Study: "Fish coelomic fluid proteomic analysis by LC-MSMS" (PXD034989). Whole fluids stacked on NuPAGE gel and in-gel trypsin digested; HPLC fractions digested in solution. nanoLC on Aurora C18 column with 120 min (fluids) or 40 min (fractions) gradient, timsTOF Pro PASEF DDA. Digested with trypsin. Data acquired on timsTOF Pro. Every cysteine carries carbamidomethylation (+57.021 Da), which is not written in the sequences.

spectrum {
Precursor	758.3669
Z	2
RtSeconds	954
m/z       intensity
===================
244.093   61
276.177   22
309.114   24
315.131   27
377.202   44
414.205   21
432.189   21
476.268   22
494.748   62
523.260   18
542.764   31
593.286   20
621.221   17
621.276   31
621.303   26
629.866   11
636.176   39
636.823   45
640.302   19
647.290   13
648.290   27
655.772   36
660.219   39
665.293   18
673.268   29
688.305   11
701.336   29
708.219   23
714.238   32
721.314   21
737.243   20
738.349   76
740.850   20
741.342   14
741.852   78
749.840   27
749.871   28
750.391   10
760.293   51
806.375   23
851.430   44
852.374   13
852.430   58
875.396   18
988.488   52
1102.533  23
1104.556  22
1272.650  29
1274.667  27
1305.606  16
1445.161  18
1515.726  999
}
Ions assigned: 523.260: y4, 738.349: y6, 851.430: y7, 988.488: y8, 494.748: y8²⁺, 1102.533: y9, 1272.650: y11, 636.823: y11²⁺, 701.336: y12²⁺, 244.093: b2, 315.131: b3, 414.205: b4, 665.293: b6, 721.314: y6-NH3, 542.764: y9-H2O²⁺, 647.290: b6-H2O, 875.396: b8-NH3, 749.840: precursor-NH3²⁺, 1515.726: precursor
Proposed peptide: NEAVNHINTGYQR
Assignment confidence: near certain
Runners-up: none close
Monoisotopic mass: 1514.7226 Da; Precursor error: -2.2 ppm; Cleavages seen: 8 of 12; Precursor neutral mass: 1514.719 Da; Order not shown by the fragments: N8-T9, G10-R13